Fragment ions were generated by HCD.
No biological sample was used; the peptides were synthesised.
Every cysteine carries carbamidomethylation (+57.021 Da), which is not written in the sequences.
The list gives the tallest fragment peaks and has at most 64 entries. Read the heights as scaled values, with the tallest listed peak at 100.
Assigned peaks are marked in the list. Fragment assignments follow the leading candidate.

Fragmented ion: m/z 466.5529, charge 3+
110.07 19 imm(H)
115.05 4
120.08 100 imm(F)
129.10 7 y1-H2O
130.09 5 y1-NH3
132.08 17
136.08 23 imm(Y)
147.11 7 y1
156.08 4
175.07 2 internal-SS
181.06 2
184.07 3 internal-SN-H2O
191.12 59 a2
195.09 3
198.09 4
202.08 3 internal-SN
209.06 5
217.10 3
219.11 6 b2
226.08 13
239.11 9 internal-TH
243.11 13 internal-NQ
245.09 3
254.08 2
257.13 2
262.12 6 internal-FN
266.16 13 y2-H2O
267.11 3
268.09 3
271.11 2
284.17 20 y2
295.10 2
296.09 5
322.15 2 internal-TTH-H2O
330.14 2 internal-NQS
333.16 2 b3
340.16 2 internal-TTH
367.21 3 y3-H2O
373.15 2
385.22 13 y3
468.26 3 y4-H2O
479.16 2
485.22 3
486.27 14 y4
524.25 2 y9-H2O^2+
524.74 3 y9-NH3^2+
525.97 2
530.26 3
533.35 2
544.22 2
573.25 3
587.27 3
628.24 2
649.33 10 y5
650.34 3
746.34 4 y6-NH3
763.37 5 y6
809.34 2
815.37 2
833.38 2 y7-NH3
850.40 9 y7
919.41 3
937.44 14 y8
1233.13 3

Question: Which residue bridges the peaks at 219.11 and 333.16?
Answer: The interval measures 114.05 and matches asparagine (N), residue mass 114.04.

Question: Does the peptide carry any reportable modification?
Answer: No modifications to list.

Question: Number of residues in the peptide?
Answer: The peptide is 12 residues long.

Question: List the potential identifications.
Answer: AFNQSSNYTTHK
Assignment confidence: 0.99